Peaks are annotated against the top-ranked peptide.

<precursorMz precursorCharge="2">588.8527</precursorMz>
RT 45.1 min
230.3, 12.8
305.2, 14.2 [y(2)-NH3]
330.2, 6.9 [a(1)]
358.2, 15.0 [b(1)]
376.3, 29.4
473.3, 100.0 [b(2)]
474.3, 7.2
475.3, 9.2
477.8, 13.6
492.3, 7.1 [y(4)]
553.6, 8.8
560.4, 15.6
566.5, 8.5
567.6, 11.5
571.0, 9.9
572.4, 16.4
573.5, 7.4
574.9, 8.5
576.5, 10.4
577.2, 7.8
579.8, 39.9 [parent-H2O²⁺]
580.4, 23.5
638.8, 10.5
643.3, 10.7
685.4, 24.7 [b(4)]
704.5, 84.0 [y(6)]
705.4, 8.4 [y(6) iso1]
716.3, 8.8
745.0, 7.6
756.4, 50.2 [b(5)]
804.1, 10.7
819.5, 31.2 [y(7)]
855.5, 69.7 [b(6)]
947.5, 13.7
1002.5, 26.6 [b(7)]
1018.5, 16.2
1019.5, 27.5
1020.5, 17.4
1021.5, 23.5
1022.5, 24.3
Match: (tmt)-QDIVAVFR (confidence 99%)
Modified residues: a TMT 6/10/11-plex tag on the N-terminus | Calculated monoisotopic mass: 1175.6865 Da | Matched intensity: 56% | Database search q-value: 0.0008 | Protein match: Large ribosomal subunit protein uL10m (Mrpl10, Q3TBW2)

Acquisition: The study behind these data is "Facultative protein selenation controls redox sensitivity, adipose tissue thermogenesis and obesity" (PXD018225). In terms of species, the sample is from Mus musculus. Proteolysis was carried out with trypsin. Instrument = LTQ Orbitrap Velos; fragmentation = CID. Fragment masses are of low resolution, good to about 0.5 m/z.